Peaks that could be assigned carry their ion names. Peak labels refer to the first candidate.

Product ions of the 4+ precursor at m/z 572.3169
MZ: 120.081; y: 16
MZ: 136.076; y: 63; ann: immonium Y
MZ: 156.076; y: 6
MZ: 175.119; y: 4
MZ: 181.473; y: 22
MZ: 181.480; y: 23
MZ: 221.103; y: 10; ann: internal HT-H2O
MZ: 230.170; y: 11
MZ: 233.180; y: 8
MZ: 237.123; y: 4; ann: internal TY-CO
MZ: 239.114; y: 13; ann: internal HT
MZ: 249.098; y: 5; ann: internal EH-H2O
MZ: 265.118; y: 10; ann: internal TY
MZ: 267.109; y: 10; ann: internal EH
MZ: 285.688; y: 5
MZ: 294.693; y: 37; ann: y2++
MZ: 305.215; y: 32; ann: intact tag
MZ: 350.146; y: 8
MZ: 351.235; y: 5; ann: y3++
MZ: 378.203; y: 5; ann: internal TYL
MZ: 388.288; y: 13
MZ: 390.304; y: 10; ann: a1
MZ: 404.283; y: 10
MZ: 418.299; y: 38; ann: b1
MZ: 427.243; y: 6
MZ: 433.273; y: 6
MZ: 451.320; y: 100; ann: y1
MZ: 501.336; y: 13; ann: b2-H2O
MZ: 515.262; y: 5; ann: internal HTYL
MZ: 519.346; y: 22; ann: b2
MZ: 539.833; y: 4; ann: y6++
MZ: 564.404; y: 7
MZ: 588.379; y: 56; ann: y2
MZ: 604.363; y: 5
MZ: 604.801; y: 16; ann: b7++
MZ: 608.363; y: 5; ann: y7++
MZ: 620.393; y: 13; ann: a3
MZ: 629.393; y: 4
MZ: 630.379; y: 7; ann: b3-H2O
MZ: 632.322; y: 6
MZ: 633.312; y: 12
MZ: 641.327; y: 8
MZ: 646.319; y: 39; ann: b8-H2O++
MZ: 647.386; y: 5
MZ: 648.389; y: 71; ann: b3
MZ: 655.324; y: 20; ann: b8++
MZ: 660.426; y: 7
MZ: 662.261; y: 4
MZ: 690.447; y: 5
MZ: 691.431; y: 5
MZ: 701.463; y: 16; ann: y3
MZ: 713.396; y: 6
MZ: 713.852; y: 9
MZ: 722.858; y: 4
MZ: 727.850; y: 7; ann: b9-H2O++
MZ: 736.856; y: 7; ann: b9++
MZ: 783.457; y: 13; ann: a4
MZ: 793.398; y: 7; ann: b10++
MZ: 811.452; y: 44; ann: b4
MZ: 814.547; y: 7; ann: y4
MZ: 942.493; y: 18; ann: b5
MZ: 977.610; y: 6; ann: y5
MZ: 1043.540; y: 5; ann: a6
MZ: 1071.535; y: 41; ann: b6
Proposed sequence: (tmtpro)-LTEYMEHTYLIHK(tmtpro) [near certain, 99%]
Formula: C93[13C]14H166N20[15N]4O28S | Intensity explained: 78% | Bond coverage: 12 of 12 | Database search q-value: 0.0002 | Measured neutral mass: 2285.238 Da

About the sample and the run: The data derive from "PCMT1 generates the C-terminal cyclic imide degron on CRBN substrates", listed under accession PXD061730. The study's record names Homo sapiens and Mus musculus. Sample conditions: run type: fraction series; material: hippocampus; tmt channels: wild type and Crbn knockout mice (4 each); fraction: 10. Cleaved with trypsin. The peptide ions were fragmented by HCD; the mass spectrometer was Orbitrap Eclipse.